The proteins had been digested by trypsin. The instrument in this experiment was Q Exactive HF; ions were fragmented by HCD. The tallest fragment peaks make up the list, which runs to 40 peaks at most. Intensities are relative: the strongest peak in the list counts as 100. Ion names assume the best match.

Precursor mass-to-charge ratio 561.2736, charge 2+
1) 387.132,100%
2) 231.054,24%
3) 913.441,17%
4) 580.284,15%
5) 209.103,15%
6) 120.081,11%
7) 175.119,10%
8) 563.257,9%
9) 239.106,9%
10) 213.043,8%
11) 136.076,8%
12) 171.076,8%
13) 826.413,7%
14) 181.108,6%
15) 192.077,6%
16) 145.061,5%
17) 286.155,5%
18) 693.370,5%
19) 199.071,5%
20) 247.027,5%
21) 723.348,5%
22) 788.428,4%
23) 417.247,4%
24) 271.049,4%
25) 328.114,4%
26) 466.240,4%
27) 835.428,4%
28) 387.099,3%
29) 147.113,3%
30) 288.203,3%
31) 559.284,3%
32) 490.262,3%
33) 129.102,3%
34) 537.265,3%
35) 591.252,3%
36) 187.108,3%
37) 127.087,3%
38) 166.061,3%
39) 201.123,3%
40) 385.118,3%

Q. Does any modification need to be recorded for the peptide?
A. No, none to report.

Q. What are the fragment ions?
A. y1 (175.119), y2 (288.203), y3 (417.247), y6 (826.413), y7 (913.441), b2 (209.103), a2 (181.108), imm(F) (120.081)

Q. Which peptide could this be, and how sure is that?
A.
  AHSFFDELR, very strong, 99%

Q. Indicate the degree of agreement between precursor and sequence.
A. Using the theoretical m/z of 561.2724, one obtains an error of +2.2 ppm.

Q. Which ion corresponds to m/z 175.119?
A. You are looking at y1 at m/z 175.119, which corresponds to the last residue (R), charge 1+.

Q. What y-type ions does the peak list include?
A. y1, y2, y3, y6 and y7.

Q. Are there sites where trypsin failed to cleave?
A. There are none.